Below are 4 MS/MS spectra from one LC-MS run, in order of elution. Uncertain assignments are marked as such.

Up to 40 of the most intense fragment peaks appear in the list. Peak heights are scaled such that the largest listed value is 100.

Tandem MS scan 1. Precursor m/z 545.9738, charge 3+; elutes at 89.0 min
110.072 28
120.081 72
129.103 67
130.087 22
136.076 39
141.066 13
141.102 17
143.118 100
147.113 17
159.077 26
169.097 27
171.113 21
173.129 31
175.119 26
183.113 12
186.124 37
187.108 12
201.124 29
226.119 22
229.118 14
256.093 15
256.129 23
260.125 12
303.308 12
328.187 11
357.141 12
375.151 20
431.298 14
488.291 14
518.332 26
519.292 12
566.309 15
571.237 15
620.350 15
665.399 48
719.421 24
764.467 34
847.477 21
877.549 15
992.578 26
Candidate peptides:
- AVTGTDVDIVFSK(cam)VK	likely
Matched peaks:
120.08	Imm-F
129.10	y1-H2O
130.09	y1-NH3
143.12	a2
147.11	y1
171.11	b2
260.13	internal-TGT
328.19	internal-VDI
375.15	internal-TGTD
431.30	y3
518.33	y4
519.29	internal-VFSK(cam)
665.40	y5
764.47	y6
877.55	y7
992.58	y8

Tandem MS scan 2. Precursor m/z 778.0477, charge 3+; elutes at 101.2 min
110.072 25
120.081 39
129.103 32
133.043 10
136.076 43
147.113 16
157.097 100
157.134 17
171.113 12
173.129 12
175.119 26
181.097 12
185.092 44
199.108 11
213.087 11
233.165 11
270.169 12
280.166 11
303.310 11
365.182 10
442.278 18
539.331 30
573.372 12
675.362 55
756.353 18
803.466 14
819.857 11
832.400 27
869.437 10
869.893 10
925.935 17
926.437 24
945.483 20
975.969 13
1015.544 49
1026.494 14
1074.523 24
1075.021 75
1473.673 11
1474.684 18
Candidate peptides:
- SPPTVLVIC(cam)GPGNNGGDGLVC(cam)AR plus a sodium ion in place of a proton (+21.982 Da), site not determined	possible
Matched peaks:
133.04	Imm-C(cam)
157.10	a2
175.12	y1
185.09	b2
365.18	b4-H2O
675.36	y6
819.86	y16^2
925.94	y18^2
926.44	y18^2 isotope
1074.52	y21^2

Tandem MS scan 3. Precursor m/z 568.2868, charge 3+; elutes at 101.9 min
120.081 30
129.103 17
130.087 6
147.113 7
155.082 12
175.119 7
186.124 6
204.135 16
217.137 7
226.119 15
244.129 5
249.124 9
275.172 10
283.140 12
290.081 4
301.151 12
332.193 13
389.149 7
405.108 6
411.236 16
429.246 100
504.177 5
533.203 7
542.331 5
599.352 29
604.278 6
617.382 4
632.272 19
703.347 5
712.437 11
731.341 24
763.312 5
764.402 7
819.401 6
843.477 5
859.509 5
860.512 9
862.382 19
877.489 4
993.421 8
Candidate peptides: unidentified

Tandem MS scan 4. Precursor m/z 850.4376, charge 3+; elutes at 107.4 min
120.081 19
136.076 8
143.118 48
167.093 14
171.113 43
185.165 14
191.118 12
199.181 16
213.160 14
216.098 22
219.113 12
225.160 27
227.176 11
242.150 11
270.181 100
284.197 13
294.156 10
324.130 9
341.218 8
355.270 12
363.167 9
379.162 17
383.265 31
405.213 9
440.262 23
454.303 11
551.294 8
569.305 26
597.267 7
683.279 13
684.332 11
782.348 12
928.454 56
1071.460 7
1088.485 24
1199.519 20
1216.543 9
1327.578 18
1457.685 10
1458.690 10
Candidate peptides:
- GLVLIAFSQYLQQC(cam)PFDEH(cam)VK	likely
- GLVLIAFSQYLQQC(cam)PFDEHVK(cam)	unlikely
Matched peaks (best match):
120.08	Imm-F
136.08	Imm-Y
143.12	a2
171.11	b2
185.17	internal-LV-CO
191.12	internal-AF-CO
199.18	internal-LI-CO
213.16	internal-LV
216.10	internal-SQ
219.11	internal-AF
227.18	internal-LI
242.15	internal-LQ
270.18	b3
294.16	internal-H(cam)V
324.13	internal-EH(cam)
355.27	a4
363.17	internal-FSQ
379.16	internal-SQY
383.27	b4
405.21	internal-QYL
440.26	y3
551.29	y4-H2O
569.31	y4
683.28	internal-PFDEH(cam)
684.33	y5
782.35	internal-PFDEH(cam)V
928.45	y7
1071.46	y8-NH3
1088.49	y8
1199.52	y9-NH3
1216.54	y9
1327.58	y10-NH3
1457.69	y11
1458.69	y11 isotope

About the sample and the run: The analysed material came from Mus musculus. Proteomic comparison of isolated lung alveolar type 2 cells from postnatal day 21 mice. Mice carry the surfactant protein C I73T knock-in mutation, with or without AT2-specific Emc3 deletion, and are compared with controls. The aim is to see how Emc3 loss changes the proteome altered by the mutation. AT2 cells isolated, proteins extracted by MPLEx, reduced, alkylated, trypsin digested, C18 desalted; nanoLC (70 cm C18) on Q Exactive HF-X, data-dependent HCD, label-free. The sample: strain: C57BL/6J; material: isolated lung alveolar type 2 cells; genotype: Sftpc I73T knock-in with Emc3 deletion in AT2 cells (I73T/CreERT;Emc3 flox/flox). The peptides come from proteins digested with trypsin. Fragmentation: HCD.